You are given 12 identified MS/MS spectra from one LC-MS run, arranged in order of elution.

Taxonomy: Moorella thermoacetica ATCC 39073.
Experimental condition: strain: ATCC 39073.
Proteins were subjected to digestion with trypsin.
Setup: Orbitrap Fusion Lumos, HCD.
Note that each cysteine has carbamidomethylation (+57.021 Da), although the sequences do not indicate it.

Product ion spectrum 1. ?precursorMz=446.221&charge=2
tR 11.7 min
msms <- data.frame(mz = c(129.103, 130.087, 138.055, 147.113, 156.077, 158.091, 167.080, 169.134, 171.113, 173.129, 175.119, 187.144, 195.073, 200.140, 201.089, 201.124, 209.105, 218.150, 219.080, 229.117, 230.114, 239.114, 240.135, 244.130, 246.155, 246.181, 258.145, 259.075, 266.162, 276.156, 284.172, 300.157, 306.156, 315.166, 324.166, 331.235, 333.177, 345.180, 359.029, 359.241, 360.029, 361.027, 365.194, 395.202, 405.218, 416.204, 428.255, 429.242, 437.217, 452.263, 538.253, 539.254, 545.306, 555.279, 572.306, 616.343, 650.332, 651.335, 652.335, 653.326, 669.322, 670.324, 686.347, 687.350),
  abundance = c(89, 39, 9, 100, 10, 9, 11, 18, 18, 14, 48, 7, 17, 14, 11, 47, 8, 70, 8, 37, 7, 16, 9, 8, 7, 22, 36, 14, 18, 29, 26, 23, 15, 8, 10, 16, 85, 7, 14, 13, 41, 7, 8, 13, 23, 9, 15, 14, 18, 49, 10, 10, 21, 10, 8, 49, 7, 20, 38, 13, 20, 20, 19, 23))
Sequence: QM[Oxidation]AGEIAR (prob. 90%)
Matched intensity: 13% | Neutral mass: 890.427 Da
Labelled peaks:
158.091,y1-NH3
175.119,y1
246.155,y2
259.075,b2-NH3
359.241,y3
437.217,prec-H2O++
545.306,y5
616.343,y6
653.326,b7-CH4SO
Probably co-isolated: KDTLNNPVPAHK, 3+, precursor 445.25. Ions: y1 147.113, b2 244.130, y2 284.172, b3 345.180, y4 452.263, b5 572.306, b6 686.347

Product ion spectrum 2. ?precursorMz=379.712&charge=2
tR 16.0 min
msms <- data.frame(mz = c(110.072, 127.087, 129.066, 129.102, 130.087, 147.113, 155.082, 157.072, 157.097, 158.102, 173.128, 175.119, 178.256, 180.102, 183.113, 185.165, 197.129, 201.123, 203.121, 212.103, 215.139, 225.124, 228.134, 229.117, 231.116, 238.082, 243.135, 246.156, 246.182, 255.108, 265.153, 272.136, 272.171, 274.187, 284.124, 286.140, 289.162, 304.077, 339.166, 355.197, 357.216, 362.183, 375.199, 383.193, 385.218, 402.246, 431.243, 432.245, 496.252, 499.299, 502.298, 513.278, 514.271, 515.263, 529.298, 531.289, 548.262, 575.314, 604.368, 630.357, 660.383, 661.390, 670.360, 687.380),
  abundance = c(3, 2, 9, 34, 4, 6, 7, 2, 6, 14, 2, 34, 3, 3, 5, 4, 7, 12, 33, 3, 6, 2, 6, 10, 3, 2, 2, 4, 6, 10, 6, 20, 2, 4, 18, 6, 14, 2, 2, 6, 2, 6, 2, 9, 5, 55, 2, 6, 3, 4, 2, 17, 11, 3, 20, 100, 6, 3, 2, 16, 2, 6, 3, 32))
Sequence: AGVEINR (prob. 99%)
Matched intensity: 61% | Protein: Large ribosomal subunit protein bL20 (rplT, Q2RHN2) | Neutral mass: 757.409 Da
Labelled peaks:
129.066,b2
129.102,int GV-CO
157.097,int GV
175.119,y1
201.123,int VE-CO
215.139,int EI-CO
225.124,int EI-H2O
228.134,b3
229.117,int VE
243.135,int EI
272.136,y2-NH3
286.140,int GVE
289.162,y2
339.166,b4-H2O
385.218,y3-NH3
402.246,y3
513.278,y4-H2O
531.289,y4
630.357,y5
687.380,y6

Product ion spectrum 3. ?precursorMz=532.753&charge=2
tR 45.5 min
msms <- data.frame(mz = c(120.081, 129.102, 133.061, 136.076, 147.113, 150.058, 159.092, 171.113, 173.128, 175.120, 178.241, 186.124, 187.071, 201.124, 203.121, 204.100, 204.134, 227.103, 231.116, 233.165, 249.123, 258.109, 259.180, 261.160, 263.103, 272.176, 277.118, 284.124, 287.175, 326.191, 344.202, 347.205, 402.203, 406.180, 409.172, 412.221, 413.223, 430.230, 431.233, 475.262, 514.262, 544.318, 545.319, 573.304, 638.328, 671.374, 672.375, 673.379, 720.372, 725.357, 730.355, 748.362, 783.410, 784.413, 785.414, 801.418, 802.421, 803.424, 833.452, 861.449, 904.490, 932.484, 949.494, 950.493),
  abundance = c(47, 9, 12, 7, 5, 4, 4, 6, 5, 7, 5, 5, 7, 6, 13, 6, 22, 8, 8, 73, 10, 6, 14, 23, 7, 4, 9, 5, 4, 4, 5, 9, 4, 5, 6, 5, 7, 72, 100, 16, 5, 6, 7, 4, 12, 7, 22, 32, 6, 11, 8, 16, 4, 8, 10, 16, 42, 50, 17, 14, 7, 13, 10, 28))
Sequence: [Gln->pyro-Glu]-QDLSYQATR (prob. 90%)
Matched intensity: 7% | Protein: Xylose isomerase (Moth_2026, Q2RGW7) | Neutral mass: 1063.491 Da
Labelled peaks:
136.076,imm. Y
175.120,y1
347.205,y3
409.172,b4-H2O
475.262,y4
638.328,y5
725.357,y6

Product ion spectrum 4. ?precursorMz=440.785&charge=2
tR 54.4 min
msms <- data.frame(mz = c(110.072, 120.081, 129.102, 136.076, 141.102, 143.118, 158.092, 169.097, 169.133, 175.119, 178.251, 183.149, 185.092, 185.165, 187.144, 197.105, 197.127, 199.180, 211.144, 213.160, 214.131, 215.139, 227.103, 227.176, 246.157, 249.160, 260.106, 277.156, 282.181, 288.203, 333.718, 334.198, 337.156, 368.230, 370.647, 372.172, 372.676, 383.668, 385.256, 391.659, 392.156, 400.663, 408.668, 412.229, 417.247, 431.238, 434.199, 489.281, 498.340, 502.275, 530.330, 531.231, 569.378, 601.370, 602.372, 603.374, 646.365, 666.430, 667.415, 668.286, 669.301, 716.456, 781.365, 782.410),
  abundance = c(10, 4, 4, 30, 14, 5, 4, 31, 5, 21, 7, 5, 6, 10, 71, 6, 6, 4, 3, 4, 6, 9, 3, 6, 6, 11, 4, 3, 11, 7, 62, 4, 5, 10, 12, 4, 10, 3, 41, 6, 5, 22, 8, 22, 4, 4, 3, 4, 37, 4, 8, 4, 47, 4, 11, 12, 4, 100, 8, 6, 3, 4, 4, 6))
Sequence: TIPALPLR (prob. 99%)
Matched intensity: 59% | Neutral mass: 879.555 Da
Labelled peaks:
141.102,int PA-CO
158.092,y1-NH3
169.097,int PA
175.119,y1
183.149,int IP-CO
187.144,a2
197.127,b2-H2O
211.144,int IP
215.139,b2
282.181,int IPA
288.203,y2
333.718,y6++
368.230,y3-NH3
385.256,y3
498.340,y4
569.378,y5
666.430,y6

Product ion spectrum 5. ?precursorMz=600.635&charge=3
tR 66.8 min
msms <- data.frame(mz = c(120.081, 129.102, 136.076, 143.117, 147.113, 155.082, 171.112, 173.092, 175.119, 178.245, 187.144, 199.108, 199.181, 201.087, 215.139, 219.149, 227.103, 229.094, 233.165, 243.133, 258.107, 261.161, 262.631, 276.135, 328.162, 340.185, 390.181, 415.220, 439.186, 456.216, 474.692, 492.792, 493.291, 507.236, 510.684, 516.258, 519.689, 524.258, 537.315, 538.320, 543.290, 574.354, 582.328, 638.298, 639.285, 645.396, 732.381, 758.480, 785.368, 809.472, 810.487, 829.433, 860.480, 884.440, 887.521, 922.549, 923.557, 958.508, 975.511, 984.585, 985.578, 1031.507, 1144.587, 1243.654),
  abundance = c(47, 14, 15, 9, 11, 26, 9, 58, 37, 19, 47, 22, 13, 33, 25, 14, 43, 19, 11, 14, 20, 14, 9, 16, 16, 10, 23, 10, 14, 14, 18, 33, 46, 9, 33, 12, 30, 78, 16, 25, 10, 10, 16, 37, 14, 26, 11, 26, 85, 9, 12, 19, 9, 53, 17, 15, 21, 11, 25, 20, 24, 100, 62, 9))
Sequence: AEGANNVIFVFNPHDR (prob. 99%)
Matched intensity: 45% | Neutral mass: 1798.883 Da
Labelled peaks:
120.081,imm. F
173.092,a2
175.119,y1
201.087,b2
229.094,int NN
233.165,int IF-CO
258.107,b3
261.161,int IF
262.631,y4++
328.162,int NNV
507.236,y4-NH3
516.258,y8++
524.258,y4
638.298,y5
785.368,y6
884.440,y7
1031.507,y8
1144.587,y9
1243.654,y10

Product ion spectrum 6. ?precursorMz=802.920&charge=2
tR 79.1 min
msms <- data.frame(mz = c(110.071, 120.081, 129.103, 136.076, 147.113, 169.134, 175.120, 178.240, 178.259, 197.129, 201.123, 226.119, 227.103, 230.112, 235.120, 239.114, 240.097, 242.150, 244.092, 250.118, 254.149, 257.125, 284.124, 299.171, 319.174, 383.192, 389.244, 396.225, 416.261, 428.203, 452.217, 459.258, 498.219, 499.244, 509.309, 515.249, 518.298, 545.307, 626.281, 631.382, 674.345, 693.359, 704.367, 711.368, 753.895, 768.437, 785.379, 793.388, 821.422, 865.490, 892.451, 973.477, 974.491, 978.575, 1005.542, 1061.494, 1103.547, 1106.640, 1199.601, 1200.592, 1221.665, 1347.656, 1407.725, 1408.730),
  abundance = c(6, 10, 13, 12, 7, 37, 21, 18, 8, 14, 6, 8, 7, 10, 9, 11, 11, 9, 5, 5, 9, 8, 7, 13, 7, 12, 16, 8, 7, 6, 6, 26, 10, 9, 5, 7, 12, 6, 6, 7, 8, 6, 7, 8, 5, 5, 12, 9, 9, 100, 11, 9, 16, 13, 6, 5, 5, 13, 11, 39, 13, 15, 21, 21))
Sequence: TAGVEAALAGAGFNVEK (prob. 90%)
Matched intensity: 9% | Protein: LUD domain-containing protein (Moth_2306, Q2RG46) | Neutral mass: 1603.825 Da
Labelled peaks:
120.081,imm. F
129.103,y1-H2O
147.113,y1
230.112,b3
693.359,y6
821.422,y8
892.451,y9
1005.542,y10

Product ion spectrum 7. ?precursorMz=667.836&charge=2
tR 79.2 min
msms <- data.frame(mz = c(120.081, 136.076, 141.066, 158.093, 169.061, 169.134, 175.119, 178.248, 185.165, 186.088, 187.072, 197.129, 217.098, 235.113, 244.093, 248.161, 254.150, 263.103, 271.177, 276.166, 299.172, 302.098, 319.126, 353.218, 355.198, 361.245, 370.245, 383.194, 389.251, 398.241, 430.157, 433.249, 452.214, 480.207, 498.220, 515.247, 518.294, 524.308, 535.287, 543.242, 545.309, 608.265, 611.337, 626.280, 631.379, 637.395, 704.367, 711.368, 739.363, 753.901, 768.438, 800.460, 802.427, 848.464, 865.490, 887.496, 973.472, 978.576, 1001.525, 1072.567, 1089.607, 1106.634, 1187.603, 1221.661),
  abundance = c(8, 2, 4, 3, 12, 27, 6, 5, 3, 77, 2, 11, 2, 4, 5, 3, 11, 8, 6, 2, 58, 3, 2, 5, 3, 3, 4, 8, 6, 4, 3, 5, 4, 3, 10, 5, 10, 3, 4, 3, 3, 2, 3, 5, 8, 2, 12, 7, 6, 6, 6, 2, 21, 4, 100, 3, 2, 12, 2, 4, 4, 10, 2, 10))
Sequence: FDANSYLYLTK (prob. 90%)
Matched intensity: 7% | Neutral mass: 1333.657 Da
Labelled peaks:
120.081,imm. F
136.076,imm. Y
248.161,y2
263.103,b2
361.245,y3
524.308,y4
637.395,y5
800.460,y6
887.496,y7
1001.525,y8
1072.567,y9
1187.603,y10
Probably co-isolated: ANLVPVGEDQLPHIELTR, 3+, precursor 667.70. Ions: y1 175.119, b2 186.088, y2 276.166, b3 299.172, y3 389.251, b4 398.241, y4 518.294, y5 631.379, y6 768.438, y7 865.490, y8 978.576, y9 1106.634, y10 1221.661

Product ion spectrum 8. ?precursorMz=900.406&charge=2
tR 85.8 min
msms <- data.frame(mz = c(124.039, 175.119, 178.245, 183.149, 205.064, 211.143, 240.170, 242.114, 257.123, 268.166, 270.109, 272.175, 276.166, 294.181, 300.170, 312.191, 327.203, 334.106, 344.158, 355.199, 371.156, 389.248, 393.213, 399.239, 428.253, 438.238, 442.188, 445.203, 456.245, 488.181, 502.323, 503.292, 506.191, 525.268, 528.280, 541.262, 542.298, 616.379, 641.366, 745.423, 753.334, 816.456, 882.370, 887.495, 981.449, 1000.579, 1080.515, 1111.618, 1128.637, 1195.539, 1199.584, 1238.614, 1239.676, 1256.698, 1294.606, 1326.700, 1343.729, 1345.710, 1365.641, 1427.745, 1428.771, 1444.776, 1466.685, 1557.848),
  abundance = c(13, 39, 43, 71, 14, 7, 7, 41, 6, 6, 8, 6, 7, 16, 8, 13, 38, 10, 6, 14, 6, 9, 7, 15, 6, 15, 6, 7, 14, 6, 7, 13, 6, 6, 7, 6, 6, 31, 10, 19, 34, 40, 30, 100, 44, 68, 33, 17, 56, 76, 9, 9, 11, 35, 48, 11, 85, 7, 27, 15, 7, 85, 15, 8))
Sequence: GM[Oxidation]ETAVDVVEGMQFDR (prob. 99%)
Matched intensity: 28% | Neutral mass: 1798.797 Da
Labelled peaks:
175.119,y1
205.064,b2
270.109,b3-CH4SO
334.106,b3
371.156,b4-CH4SO
488.181,b5-H2O
506.191,b5
541.262,b6-CH4SO
753.334,y6
882.370,y7
981.449,y8
1080.515,y9
1195.539,y10
1294.606,y11
1365.641,y12
1466.685,y13
Probably co-isolated: SGPITSQQIAAELNLTR, 2+, precursor 899.99. Ions: b3 242.114, y2 276.166, b4 355.199, y3 389.248, b5 456.245, y4 503.292, y5 616.379, y6 745.423, y7 816.456, y8 887.495, y9 1000.579, y10 1128.637, y11 1256.698, y12 1343.729, y13 1444.776, y14 1557.848

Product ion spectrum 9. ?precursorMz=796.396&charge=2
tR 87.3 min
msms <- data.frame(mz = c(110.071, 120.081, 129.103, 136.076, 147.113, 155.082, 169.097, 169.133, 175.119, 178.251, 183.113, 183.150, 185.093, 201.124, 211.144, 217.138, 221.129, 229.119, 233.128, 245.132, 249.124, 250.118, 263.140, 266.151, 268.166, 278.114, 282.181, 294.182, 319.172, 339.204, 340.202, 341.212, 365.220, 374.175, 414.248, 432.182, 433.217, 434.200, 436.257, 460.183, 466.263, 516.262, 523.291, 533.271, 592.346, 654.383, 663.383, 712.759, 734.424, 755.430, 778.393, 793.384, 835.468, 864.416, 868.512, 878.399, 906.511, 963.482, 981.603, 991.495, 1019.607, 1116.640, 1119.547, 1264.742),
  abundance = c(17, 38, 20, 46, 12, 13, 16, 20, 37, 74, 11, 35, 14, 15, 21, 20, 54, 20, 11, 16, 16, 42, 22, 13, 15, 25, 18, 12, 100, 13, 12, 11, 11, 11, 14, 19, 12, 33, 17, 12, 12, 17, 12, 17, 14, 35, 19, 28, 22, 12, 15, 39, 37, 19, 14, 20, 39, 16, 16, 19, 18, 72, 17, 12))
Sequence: LMEVQLAEEMGVSR (prob. 90%)
Matched intensity: 9% | Neutral mass: 1590.777 Da
Labelled peaks:
175.119,y1
217.138,a2
245.132,b2
374.175,b3
878.399,y8
991.495,y9
1119.547,y10

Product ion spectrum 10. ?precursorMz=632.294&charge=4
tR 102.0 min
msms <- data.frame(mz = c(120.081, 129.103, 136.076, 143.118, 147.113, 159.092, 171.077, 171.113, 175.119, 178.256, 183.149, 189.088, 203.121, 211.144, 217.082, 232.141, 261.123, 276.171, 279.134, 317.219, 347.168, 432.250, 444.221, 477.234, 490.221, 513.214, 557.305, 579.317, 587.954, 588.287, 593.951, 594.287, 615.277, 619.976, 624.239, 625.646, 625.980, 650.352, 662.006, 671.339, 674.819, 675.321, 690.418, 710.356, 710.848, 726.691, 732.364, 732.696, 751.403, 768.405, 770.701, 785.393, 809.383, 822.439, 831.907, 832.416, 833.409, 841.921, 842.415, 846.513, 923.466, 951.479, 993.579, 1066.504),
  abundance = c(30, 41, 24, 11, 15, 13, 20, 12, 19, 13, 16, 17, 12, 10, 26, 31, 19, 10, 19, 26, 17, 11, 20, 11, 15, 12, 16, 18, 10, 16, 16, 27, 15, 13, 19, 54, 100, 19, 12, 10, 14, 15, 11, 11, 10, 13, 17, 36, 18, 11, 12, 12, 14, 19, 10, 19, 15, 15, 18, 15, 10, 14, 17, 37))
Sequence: TDDPDHYLVEFKDEATAFDGLK (prob. 90%)
Matched intensity: 36% | Protein: Phosphoribosylaminoimidazole-succinocarboxamide synthase (purC, Q2RGU2) | Neutral mass: 2525.147 Da
Labelled peaks:
120.081,imm. F
129.103,y1-H2O
136.076,imm. Y
147.113,y1
189.088,a2
217.082,b2
317.219,y3
432.250,y4
513.214,int PDHY
579.317,y5
650.352,y6
671.339,y12++
732.364,y19+++
732.696,y19+++ 13C
751.403,y7
770.701,y20+++
785.393,y14++
822.439,y8
923.466,y16++
951.479,y9
1066.504,y10

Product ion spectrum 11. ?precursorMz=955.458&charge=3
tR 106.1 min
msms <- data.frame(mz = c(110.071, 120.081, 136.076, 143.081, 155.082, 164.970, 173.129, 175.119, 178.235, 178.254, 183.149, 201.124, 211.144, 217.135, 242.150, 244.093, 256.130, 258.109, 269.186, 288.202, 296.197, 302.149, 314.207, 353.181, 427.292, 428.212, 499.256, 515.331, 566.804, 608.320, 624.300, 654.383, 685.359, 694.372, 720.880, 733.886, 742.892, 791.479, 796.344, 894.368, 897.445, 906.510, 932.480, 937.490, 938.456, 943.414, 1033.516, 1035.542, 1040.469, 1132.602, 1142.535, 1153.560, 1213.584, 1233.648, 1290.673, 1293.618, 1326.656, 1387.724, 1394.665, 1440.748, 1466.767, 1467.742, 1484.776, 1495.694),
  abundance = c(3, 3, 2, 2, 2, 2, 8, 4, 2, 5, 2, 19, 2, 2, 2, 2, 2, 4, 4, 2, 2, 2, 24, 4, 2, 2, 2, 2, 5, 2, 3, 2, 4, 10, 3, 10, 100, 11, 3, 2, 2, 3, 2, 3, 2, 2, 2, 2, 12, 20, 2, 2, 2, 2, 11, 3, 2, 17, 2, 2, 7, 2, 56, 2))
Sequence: AADAGLAIEFLHADAMNLPFGDNTFDK (prob. 90%)
Matched intensity: 9% | Protein: UbiE/COQ5 methyltransferase (Moth_1176, Q2RJ99) | Neutral mass: 2863.352 Da
Labelled peaks:
110.071,imm. H
120.081,imm. F
143.081,b2
258.109,b3
499.256,b6
624.300,y5
796.344,y7
943.414,y8
1040.469,y9
1153.560,y10
1293.618,b25-NH3++

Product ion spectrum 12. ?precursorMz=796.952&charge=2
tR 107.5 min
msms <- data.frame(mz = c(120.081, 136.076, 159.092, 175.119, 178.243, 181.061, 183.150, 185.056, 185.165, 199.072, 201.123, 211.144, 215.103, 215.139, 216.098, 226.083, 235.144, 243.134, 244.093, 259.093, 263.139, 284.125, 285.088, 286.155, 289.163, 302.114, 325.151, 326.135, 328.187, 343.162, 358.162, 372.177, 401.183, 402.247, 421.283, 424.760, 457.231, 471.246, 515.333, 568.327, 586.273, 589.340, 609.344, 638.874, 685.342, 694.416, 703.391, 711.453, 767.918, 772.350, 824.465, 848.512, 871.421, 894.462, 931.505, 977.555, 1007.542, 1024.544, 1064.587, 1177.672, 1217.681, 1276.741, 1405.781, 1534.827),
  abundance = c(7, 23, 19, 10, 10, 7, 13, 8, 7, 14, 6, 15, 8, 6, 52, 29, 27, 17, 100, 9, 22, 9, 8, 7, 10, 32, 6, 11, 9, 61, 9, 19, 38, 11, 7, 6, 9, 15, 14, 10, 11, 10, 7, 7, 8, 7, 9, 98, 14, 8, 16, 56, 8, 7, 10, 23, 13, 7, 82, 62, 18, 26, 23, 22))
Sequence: YVLPLLEYLDQVK (prob. 90%)
Matched intensity: 9% | Protein: Selenocysteine-specific elongation factor (selB, Q46455) | Neutral mass: 1591.889 Da
Labelled peaks:
136.076,imm. Y
235.144,a2
263.139,b2
609.344,y10++
894.462,y7
1007.542,y8
1217.681,y10
Probably co-isolated: NEVWDVLEEVISEHPVLLNR, 3+, precursor 797.42. Ions: y1 175.119, b2 244.093, y2 289.163, b3 343.162, y3 402.247, y4 515.333, y6 711.453, y7 848.512, y8 977.555, y9 1064.587, y10 1177.672, y11 1276.741, y12 1405.781, y13 1534.827